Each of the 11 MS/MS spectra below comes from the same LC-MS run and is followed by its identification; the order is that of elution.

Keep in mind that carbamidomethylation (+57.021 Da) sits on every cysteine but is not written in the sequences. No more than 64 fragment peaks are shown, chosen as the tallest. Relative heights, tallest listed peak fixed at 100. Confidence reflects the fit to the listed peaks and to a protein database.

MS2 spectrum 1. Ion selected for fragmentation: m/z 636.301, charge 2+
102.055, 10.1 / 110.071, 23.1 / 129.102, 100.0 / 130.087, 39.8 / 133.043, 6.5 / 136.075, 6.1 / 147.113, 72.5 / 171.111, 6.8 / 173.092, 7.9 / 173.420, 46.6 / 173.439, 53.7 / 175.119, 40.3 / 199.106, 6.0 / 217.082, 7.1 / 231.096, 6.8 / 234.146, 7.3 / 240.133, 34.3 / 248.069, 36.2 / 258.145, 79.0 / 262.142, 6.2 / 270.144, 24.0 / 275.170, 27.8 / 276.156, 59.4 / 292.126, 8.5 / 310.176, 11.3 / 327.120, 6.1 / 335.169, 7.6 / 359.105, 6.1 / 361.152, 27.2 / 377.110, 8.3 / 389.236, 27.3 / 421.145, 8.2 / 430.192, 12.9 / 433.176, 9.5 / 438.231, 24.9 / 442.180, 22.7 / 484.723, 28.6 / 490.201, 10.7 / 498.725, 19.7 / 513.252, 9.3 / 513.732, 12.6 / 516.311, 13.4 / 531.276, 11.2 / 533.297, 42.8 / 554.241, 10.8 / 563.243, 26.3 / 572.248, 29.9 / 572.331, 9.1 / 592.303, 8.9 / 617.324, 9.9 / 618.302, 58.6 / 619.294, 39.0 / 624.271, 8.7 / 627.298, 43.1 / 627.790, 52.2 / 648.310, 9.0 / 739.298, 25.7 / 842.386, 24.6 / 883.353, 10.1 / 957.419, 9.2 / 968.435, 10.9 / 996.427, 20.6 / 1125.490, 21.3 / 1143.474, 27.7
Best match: KGEDGHDSGLEK
Est. probability: 99%
Formula: C51H82N16O22 | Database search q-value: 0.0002
Peak annotations: 102.055 = imm(E), 110.071 = imm(H), 129.102 = y1-H2O, 130.087 = y1-NH3, 147.113 = y1, 171.111 = internal-GL, 258.145 = y2-H2O, 276.156 = y2, 361.152 = b7-H2O++, 389.236 = y3, 430.192 = b4, 433.176 = b9-H2O++, 442.180 = b9++, 490.201 = b10-NH3++, 498.725 = b10++, 533.297 = y5, 554.241 = b11-H2O++, 563.243 = b11++, 572.248 = y11++, 624.271 = b6, 627.298 = parent-H2O++, 627.790 = parent-NH3++, 648.310 = y6, 739.298 = b7, 842.386 = y8, 883.353 = b9, 957.419 = y9, 968.435 = a10, 996.427 = b10, 1125.490 = b11, 1143.474 = y11

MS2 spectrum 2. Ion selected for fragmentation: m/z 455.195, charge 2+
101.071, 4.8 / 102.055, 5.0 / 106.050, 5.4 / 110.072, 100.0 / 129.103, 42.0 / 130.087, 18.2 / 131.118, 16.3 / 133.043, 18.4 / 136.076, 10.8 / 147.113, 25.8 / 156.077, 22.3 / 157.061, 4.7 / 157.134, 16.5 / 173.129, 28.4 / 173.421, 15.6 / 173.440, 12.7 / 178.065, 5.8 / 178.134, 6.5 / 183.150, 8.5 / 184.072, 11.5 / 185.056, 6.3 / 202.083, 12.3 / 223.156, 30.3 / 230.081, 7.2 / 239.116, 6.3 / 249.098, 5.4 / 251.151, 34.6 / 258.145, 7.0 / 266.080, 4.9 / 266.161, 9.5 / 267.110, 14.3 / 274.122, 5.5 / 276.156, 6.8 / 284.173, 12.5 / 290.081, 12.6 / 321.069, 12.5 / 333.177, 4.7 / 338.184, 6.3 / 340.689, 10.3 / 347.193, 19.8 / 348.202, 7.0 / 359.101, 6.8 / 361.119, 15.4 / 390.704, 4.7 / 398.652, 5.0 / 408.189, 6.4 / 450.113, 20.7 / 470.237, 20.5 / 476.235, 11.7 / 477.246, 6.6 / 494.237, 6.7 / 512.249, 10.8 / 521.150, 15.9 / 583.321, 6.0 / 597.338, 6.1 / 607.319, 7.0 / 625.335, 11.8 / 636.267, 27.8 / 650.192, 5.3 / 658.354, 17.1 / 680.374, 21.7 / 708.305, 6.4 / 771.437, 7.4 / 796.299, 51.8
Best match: ICCEAEK
Est. probability: 99%
Formula: C35H60N10O14S2 | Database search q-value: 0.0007
Peak annotations: 102.055 = imm(E), 129.103 = y1-H2O, 130.087 = y1-NH3, 133.043 = imm(C(cam)), 147.113 = y1, 258.145 = y2-H2O, 274.122 = b2, 276.156 = y2, 347.193 = y3, 398.652 = y6++, 476.235 = y4, 636.267 = y5, 796.299 = y6

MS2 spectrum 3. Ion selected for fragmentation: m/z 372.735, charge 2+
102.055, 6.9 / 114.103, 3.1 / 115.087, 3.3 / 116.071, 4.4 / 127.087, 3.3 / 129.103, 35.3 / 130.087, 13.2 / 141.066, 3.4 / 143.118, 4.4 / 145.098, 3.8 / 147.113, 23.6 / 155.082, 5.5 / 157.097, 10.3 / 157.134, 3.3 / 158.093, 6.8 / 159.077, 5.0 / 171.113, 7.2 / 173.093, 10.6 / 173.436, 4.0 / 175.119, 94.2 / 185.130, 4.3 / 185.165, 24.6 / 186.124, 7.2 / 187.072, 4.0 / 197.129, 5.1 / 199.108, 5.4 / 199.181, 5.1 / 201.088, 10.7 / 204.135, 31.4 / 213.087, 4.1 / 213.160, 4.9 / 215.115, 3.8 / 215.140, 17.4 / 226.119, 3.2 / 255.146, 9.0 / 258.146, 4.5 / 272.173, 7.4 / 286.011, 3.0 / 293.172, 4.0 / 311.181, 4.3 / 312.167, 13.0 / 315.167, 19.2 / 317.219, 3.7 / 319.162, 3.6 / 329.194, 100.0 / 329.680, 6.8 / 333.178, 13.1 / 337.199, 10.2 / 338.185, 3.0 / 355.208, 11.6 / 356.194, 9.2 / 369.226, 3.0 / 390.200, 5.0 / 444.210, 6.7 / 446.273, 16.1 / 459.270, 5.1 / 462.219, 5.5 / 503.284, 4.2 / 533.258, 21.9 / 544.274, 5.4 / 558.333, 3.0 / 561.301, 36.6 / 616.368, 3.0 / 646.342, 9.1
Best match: KLIADGK
Est. probability: 85%
Formula: C33H61N9O10 | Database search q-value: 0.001
Peak annotations: 129.103 = y1-H2O, 130.087 = y1-NH3, 147.113 = y1, 186.124 = y2-H2O, 204.135 = y2, 319.162 = y3, 390.200 = y4, 503.284 = y5, 616.368 = y6

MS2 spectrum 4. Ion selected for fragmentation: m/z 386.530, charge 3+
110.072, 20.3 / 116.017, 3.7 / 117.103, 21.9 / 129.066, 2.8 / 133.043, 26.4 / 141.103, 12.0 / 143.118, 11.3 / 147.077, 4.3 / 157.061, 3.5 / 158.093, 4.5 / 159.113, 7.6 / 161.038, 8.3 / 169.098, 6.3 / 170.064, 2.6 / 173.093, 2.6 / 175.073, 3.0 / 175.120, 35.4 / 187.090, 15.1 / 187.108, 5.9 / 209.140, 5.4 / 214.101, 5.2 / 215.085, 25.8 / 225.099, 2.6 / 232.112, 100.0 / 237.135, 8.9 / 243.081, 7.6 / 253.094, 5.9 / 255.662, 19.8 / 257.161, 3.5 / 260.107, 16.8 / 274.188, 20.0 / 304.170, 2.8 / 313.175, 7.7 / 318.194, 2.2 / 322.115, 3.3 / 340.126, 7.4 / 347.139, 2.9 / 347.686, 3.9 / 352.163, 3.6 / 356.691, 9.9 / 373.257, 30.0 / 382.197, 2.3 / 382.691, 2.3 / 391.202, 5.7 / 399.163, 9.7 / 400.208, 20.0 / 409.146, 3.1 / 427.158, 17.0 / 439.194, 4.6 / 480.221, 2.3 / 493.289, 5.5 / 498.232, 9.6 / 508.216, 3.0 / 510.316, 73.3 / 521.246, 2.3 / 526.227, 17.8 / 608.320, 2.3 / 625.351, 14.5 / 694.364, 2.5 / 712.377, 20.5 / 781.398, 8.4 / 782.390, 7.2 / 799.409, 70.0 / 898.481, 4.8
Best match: VCVSSDHVVR
Est. probability: 99%
Formula: C47H80N16O16S | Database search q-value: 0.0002
Peak annotations: 110.072 = imm(H), 133.043 = imm(C(cam)), 147.077 = internal-SS-CO, 157.061 = internal-SS-H2O, 158.093 = y1-NH3, 159.113 = internal-VS-CO, 169.098 = internal-VS-H2O, 175.073 = internal-SS, 175.120 = y1, 187.108 = internal-VS, 209.140 = internal-HV-CO, 225.099 = internal-DH-CO, 232.112 = a2, 237.135 = internal-HV, 253.094 = internal-DH, 255.662 = y4++, 257.161 = y2-NH3, 260.107 = b2, 274.188 = y2, 304.170 = y5-H2O++, 313.175 = y5++, 322.115 = internal-SDH-H2O, 340.126 = internal-SDH, 347.139 = internal-CVS, 347.686 = y6-H2O++, 352.163 = internal-DHV, 356.691 = y6++, 373.257 = y3, 391.202 = y7-H2O++, 400.208 = y7++, 427.158 = internal-SSDH, 439.194 = internal-SDHV, 493.289 = y4-NH3, 510.316 = y4, 521.246 = y9-NH3++, 608.320 = y5-NH3, 694.364 = y6-H2O, 712.377 = y6, 781.398 = y7-H2O, 799.409 = y7, 898.481 = y8

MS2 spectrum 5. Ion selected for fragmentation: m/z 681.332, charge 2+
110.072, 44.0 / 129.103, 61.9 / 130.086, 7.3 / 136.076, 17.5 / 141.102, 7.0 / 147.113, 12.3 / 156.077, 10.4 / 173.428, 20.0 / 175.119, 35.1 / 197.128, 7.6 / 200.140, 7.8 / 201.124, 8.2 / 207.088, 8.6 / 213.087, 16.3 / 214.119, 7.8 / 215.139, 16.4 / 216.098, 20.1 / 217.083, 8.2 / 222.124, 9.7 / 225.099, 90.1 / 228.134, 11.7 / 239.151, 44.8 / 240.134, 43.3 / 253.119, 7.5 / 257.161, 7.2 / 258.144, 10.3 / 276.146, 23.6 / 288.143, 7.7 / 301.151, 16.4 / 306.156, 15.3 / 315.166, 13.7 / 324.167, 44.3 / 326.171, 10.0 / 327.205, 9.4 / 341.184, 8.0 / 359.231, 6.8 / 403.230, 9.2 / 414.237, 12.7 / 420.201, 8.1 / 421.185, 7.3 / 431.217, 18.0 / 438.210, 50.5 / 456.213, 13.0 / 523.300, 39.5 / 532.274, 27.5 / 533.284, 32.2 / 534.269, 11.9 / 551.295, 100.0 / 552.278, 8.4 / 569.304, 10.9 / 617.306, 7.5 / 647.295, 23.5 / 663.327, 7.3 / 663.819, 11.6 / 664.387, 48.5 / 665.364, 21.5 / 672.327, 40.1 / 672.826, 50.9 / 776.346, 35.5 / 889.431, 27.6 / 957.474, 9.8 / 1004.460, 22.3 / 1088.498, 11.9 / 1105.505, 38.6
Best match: QKTDLEDELDR
Est. probability: 99%
Formula: C55H92N16O24 | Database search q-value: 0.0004
Peak annotations: 175.119 = y1, 239.151 = b2-H2O, 240.134 = b2-NH3, 257.161 = b2, 341.184 = b3-NH3, 403.230 = y3, 456.213 = b4-NH3, 532.274 = y4, 569.304 = b5-NH3, 617.306 = y10++, 647.295 = y5, 672.327 = parent-H2O++, 672.826 = parent-NH3++, 776.346 = y6, 889.431 = y7, 1004.460 = y8, 1105.505 = y9

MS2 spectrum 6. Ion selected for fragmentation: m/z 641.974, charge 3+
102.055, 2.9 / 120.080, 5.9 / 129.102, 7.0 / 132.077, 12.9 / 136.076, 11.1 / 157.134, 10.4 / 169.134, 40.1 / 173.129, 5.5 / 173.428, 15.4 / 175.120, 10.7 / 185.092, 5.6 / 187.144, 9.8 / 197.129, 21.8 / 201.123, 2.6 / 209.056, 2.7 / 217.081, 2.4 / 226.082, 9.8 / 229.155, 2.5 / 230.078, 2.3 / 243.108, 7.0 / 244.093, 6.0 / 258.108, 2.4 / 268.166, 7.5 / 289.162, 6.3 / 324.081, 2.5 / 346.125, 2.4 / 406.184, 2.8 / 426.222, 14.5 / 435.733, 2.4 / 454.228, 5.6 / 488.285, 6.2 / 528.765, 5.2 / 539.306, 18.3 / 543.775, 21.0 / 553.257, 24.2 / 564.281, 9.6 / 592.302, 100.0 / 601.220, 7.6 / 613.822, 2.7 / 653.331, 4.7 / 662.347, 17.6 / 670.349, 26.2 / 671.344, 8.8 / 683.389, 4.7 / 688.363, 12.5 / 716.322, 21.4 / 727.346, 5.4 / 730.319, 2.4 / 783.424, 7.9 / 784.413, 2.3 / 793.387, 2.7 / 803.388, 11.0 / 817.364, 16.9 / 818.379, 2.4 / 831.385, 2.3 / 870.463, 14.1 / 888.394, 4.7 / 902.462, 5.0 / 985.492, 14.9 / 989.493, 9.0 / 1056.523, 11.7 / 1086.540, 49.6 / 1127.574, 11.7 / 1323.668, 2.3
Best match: NQDNEPVAADSIMLHNR
Est. probability: 99%
Formula: C78H126N26O29S | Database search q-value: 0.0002
Peak annotations: 102.055 = imm(E), 175.120 = y1, 226.082 = b2-NH3, 243.108 = b2, 258.108 = internal-AAD, 268.166 = internal-PVA, 289.162 = y2, 426.222 = y3, 435.733 = y7++, 454.228 = internal-PVAAD, 528.765 = y9++, 539.306 = y4, 564.281 = y10++, 601.220 = b5, 613.822 = y11++, 653.331 = y5-NH3, 662.347 = y12++, 670.349 = y5, 783.424 = y6, 818.379 = b15++, 870.463 = y7, 985.492 = y8, 1056.523 = y9, 1127.574 = y10, 1323.668 = y12

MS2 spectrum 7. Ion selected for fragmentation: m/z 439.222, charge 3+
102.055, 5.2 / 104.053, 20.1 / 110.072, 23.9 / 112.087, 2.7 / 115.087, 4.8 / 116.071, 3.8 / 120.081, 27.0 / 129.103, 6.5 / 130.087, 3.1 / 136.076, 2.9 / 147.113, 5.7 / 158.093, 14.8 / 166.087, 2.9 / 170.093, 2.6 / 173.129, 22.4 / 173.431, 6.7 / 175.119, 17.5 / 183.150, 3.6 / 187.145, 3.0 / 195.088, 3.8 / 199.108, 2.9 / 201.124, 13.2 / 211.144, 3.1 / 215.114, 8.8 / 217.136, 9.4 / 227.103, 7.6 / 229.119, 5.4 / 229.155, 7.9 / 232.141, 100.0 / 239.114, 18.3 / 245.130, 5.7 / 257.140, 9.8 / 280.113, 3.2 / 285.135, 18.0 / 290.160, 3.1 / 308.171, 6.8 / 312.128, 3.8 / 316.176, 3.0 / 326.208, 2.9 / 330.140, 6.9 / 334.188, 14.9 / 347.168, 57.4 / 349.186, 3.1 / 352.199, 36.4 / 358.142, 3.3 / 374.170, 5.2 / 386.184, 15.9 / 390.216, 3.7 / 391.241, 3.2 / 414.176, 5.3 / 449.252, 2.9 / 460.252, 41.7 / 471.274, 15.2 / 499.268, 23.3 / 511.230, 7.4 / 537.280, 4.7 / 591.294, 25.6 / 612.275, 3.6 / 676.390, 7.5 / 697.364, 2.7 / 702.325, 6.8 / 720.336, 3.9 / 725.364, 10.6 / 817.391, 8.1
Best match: LTHFPEMLDGR
Est. probability: 99%
Formula: C58H90N16O17S | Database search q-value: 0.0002
Peak annotations: 102.055 = imm(E), 104.053 = imm(M), 110.072 = imm(H), 112.087 = imm(R-NH3), 120.081 = imm(F), 158.093 = y1-NH3, 175.119 = y1, 187.145 = a2, 199.108 = internal-PE-CO, 201.124 = internal-LD-CO, 215.114 = y2-NH3, 217.136 = internal-FP-CO, 227.103 = internal-PE, 229.119 = internal-LD, 232.141 = y2, 239.114 = internal-TH, 245.130 = internal-FP, 257.140 = internal-HF-CO, 285.135 = internal-HF, 330.140 = y3-NH3, 334.188 = b3-H2O, 347.168 = y3, 352.199 = b3, 358.142 = internal-PEM, 374.170 = internal-FPE, 386.184 = internal-THF, 460.252 = y4, 471.274 = a4, 499.268 = b4, 511.230 = internal-HFPE, 591.294 = y5, 697.364 = a6, 702.325 = y6-H2O, 720.336 = y6, 725.364 = b6, 817.391 = y7

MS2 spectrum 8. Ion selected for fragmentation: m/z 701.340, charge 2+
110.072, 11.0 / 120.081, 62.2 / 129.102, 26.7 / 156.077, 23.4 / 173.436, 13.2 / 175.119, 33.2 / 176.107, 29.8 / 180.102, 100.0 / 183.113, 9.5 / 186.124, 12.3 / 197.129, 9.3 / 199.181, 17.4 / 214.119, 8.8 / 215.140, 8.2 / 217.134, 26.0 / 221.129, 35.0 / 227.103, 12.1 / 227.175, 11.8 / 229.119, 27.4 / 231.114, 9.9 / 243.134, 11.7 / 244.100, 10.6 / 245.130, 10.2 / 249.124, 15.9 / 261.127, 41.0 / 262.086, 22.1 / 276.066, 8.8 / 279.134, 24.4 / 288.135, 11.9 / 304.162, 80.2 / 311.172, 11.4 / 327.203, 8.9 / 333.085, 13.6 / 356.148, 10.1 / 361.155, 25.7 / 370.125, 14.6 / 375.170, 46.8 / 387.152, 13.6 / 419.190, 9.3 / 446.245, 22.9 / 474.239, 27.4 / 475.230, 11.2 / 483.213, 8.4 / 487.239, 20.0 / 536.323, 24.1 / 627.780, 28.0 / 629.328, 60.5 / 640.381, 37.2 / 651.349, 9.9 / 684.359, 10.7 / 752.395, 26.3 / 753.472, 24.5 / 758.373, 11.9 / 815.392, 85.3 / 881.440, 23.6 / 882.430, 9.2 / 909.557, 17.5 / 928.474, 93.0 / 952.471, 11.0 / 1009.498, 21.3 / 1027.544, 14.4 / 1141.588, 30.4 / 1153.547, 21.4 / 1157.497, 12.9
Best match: CDGCGVLPITGPR
Est. probability: 90%
Formula: C57H96N18O19S2 | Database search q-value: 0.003
Peak annotations: 175.119 = y1, 276.066 = b2, 333.085 = b3, 640.381 = y6, 753.472 = y7, 909.557 = y9

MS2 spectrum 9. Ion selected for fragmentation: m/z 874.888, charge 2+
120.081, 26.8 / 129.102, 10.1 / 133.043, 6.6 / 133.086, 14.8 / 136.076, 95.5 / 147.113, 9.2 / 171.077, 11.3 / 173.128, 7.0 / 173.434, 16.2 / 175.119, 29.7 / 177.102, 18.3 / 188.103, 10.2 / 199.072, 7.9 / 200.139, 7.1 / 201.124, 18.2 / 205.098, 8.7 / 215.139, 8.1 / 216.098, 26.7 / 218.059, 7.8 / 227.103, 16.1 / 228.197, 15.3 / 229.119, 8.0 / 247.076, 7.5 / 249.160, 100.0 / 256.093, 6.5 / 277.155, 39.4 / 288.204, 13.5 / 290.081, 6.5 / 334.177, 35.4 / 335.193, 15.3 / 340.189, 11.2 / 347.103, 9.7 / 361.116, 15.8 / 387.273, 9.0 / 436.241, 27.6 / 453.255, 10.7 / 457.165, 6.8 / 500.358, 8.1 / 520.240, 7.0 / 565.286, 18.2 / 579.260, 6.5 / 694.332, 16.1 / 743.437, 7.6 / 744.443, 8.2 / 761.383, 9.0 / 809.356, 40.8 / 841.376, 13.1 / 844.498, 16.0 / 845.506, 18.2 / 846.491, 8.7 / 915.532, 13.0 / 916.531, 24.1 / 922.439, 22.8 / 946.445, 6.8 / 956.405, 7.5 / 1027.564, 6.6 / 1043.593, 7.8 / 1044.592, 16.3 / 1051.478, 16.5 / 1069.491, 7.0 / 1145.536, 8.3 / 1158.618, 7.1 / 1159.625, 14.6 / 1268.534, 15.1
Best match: YLGFGCEIDEETSTK
Est. probability: 99%
Formula: C75H113N17O29S | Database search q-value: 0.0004
Peak annotations: 120.081 = imm(F), 129.102 = y1-H2O, 133.043 = imm(C(cam)), 136.076 = imm(Y), 147.113 = y1, 177.102 = internal-GF-CO, 201.124 = internal-ID-CO, 205.098 = internal-GF, 218.059 = internal-GC, 229.119 = internal-ID, 249.160 = a2, 277.155 = b2, 290.081 = internal-CE, 334.177 = b3, 335.193 = y3, 347.103 = internal-GCE, 436.241 = y4, 565.286 = y5, 694.332 = y6, 809.356 = y7, 922.439 = y8, 1051.478 = y9, 1268.534 = y11

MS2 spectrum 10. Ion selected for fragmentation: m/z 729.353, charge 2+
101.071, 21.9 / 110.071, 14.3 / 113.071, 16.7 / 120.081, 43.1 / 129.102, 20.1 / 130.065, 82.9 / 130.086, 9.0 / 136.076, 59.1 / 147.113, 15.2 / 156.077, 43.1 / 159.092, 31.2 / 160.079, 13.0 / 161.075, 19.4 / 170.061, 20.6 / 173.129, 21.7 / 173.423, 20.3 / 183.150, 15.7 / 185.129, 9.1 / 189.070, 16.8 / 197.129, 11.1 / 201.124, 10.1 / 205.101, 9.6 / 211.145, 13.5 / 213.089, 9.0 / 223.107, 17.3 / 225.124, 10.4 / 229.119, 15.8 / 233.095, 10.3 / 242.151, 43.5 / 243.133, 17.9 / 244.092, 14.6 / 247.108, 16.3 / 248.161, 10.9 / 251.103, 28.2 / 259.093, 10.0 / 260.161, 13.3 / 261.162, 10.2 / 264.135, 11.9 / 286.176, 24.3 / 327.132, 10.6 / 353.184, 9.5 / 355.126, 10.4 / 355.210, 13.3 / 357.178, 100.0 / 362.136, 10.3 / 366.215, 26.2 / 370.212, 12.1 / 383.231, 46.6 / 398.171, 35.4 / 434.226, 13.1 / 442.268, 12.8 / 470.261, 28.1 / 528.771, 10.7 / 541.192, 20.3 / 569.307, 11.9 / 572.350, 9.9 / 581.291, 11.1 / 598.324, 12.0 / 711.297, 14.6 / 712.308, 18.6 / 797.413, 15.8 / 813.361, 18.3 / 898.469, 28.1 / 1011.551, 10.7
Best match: GMEELTDIVDHAK
Est. probability: 90%
Formula: C61H100N16O23S | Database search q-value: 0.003
Peak annotations: 110.071 = imm(H), 129.102 = y1-H2O, 130.086 = y1-NH3, 147.113 = y1, 161.075 = a2, 189.070 = b2, 201.124 = y2-NH3, 355.210 = y3, 569.307 = y5, 797.413 = y7, 898.469 = y8, 1011.551 = y9

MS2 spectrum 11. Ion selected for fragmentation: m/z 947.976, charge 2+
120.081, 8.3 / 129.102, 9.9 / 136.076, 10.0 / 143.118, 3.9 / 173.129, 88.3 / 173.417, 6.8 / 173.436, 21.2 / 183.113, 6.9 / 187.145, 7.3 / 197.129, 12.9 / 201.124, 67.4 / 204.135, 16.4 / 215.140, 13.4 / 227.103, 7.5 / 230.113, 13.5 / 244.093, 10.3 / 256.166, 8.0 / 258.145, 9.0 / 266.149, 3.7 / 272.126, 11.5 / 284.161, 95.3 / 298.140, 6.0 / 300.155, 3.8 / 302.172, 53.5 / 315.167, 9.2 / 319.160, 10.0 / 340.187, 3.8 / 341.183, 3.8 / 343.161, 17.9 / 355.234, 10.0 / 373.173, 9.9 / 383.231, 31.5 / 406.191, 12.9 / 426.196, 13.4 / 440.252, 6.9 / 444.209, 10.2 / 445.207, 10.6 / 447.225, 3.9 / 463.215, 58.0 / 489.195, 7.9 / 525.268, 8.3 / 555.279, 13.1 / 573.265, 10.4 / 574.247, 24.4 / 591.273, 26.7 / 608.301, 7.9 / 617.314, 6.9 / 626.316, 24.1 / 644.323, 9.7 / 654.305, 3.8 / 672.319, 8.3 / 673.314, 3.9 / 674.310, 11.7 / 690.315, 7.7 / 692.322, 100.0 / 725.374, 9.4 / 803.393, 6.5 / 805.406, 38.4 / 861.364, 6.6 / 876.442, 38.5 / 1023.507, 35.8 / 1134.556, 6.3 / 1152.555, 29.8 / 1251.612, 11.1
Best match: SLTVGDAVEFAITQGSDGK
Est. probability: 99%
Formula: C81H131N21O31 | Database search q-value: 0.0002
Peak annotations: 120.081 = imm(F), 129.102 = y1-H2O, 173.129 = a2, 183.113 = b2-H2O, 187.145 = internal-LT-CO, 197.129 = internal-LT-H2O, 201.124 = b2, 204.135 = y2, 215.140 = internal-LT, 230.113 = internal-TQ, 244.093 = internal-GDA, 258.145 = internal-TVG, 272.126 = internal-VGD, 284.161 = b3-H2O, 300.155 = internal-AVE, 302.172 = b3, 319.160 = y3, 343.161 = internal-VGDA, 373.173 = internal-TVGD, 383.231 = b4-H2O, 406.191 = y4, 440.252 = b5-H2O, 445.207 = y5-H2O, 447.225 = internal-AVEF, 463.215 = y5, 555.279 = b6-H2O, 573.265 = y6-H2O, 574.247 = y6-NH3, 591.273 = y6, 617.314 = y12-H2O++, 626.316 = y12++, 644.323 = b7, 674.310 = y7-H2O, 692.322 = y7, 725.374 = b8-H2O, 805.406 = y8, 876.442 = y9, 1023.507 = y10, 1134.556 = y11-H2O, 1152.555 = y11, 1251.612 = y12

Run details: Material from Arabidopsis thaliana was analysed. Conditions of this sample: strain: T87 cell line; material: cultured cells; genotype: stably expressing 3xFLAG-10xHis-NRPE1 and GFP; extract: anti-FLAG affinity purified Pol V complex; medium: JPL3 medium. Proteins were cut into peptides with trypsin. Spectra from Q Exactive, fragmentation method HCD.